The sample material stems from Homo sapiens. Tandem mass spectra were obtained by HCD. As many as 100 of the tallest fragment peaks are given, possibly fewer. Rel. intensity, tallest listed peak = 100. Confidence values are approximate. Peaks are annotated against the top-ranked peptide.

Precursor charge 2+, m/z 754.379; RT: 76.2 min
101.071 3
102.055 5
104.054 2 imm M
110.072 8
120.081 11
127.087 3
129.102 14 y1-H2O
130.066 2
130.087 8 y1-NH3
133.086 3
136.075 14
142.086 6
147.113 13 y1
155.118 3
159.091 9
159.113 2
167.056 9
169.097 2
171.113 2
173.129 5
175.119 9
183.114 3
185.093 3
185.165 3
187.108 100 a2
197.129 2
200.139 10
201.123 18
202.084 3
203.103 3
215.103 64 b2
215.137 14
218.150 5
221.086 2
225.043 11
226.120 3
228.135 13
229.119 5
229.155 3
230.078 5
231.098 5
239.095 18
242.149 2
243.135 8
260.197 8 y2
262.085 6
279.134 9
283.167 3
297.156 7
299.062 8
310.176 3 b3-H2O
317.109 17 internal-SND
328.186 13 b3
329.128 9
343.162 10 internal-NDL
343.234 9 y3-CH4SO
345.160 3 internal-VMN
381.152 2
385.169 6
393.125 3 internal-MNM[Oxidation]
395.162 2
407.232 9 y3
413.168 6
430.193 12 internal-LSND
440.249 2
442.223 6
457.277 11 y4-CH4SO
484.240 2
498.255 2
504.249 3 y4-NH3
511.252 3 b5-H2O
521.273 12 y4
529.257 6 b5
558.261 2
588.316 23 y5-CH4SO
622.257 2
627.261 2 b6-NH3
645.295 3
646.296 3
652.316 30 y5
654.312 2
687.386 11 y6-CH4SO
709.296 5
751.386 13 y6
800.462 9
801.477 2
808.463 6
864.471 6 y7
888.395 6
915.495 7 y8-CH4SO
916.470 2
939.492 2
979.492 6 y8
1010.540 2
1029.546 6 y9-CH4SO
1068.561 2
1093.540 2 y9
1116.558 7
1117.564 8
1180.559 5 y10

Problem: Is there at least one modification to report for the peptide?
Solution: Yes (oxidation on M11).

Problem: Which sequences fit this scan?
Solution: DVLSNDLVMNM[Oxidation]LK
Certainty: secure, 99%

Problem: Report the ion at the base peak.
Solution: Peak m/z 187.108 -> a2: the first 2 residues (DV), charge 1+, minus CO.

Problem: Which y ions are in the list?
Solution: y1, y2, y3, y4, y5, y6, y7, y8, y9 and y10.